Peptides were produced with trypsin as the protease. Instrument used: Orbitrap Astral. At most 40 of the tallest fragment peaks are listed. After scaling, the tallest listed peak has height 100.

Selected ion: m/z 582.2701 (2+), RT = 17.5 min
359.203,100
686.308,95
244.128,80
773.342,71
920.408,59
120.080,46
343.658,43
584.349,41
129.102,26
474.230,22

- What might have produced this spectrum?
  SGVFSPDDPSR (0.99)

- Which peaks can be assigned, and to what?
  120.080 -> imm. F, 244.128 -> b3, 343.658 -> y6²⁺, 359.203 -> y3, 474.230 -> y4, 686.308 -> y6, 773.342 -> y7, 920.408 -> y8

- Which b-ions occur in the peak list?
  b3.